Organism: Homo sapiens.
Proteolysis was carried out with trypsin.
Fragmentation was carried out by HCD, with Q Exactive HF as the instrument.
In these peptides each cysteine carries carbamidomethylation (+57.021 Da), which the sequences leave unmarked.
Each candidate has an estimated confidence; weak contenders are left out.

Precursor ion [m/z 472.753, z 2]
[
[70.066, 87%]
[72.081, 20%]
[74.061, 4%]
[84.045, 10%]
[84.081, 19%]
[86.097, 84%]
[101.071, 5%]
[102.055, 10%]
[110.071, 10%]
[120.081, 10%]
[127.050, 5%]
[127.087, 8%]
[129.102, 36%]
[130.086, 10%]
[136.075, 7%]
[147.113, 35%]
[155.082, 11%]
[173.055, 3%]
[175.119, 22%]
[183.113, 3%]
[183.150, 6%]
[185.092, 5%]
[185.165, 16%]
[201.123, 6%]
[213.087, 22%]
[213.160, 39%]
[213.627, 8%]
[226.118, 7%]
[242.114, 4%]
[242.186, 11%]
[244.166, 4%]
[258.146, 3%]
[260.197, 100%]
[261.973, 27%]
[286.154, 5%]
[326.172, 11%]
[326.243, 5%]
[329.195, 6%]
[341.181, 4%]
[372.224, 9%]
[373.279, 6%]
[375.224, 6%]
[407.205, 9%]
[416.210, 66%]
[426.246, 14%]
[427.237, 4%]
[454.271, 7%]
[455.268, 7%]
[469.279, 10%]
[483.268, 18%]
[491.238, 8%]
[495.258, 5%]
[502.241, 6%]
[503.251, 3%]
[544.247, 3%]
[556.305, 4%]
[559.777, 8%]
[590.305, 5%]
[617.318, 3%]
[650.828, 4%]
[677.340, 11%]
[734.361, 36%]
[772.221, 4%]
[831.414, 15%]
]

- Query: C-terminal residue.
  Residue: arginine (R).

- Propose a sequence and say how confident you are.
  IPGSVNAMR
Estimated confidence: 0.99
Could also be: none

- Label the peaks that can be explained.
  immonium P	70.066
immonium V	72.081
immonium L/I	86.097
y1+	175.119
a2+	183.150
PGS internal	242.114
PGSV internal	341.181
y8-H2O++	407.205
y8++	416.210
y4+	491.238
y5+	590.305
y6+	677.340
y7+	734.361
y8+	831.414

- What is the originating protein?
  CLIP-associating protein 1 (CLASP1, Q7Z460), residues 784 to 792.

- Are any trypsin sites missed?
  Missed sites: 0.

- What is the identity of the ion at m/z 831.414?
  You are looking at y8+ at m/z 831.414, which corresponds to the last 8 residues (PGSVNAMR), charge 1+.